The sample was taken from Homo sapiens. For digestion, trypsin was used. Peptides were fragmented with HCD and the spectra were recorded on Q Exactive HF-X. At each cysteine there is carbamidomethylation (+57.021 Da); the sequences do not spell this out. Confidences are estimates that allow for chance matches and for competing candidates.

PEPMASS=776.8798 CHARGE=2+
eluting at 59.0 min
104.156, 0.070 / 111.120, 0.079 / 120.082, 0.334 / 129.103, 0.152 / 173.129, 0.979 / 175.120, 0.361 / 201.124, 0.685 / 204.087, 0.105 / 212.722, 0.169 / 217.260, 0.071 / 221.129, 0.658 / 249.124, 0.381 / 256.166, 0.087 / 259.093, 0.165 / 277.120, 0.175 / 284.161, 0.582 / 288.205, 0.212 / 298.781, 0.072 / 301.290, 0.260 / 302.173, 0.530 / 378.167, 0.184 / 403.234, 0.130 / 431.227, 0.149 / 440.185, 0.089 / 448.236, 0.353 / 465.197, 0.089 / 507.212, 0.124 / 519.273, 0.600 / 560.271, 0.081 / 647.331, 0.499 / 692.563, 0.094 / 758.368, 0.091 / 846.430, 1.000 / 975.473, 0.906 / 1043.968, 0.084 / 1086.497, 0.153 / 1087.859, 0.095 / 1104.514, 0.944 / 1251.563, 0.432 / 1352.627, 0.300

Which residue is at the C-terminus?
That is arginine (R).

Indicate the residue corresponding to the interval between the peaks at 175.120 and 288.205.
Taking the difference yields 113.085, in agreement with leucine or isoleucine (L/I), residue mass 113.084.

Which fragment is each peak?
120.082 is F immonium, 173.129 is a2+, 175.120 is y1+, 201.124 is b2+, 221.129 is TF-CO internal, 249.124 is TF internal, 259.093 is EE internal, 277.120 is FE internal, 284.161 is b3-H2O+, 288.205 is y2+, 302.173 is b3+, 378.167 is TFE internal, 431.227 is b4-H2O+, 448.236 is y3+, 507.212 is TFEE internal, 519.273 is y4+, 560.271 is b5-H2O+, 647.331 is y5+, 758.368 is y6-NH3+, 846.430 is y7+, 975.473 is y8+, 1086.497 is y9-H2O+, 1104.514 is y9+, 1352.627 is y11+

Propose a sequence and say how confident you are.
SLTFEEAQQACLR (99%)